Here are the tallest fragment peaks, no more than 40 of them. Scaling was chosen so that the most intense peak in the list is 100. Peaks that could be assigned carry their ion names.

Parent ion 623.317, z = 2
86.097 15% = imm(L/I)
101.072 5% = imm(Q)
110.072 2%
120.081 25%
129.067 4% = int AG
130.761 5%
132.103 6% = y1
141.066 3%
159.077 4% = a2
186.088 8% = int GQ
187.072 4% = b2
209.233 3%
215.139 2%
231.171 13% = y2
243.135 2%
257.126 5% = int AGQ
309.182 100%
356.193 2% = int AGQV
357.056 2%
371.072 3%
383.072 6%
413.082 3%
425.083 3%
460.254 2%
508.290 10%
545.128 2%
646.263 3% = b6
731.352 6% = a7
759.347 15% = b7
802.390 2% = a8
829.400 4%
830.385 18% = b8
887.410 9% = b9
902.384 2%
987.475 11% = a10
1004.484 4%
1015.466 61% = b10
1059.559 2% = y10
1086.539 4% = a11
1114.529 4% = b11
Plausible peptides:
* GEDGRMIAGQVL (confident, 99%)
Chemical formula: C51H88N16O18S
Intensity explained: 52%
Bonds covered: 7 of 11
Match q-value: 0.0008
Protein: Heterogeneous nuclear ribonucleoproteins C1/C2 (HNRNPC, P07910)
Species: Homo sapiens
Observed mass: 1244.619 Da
Order not shown by the fragments: G1-E2, D3-M6

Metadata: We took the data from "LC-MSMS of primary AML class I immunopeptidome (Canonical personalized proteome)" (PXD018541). In terms of species, the sample is from Homo sapiens. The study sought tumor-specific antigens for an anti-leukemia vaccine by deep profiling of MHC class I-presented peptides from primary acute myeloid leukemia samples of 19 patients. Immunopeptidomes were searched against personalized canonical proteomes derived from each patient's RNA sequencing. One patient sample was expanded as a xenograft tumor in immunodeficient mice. The sample: material: leukemic blasts; clinical group: acute myeloid leukemia; extract: MHC class I peptides. The samples were not digested with a protease. For these measurements the instrument was Q Exactive HF.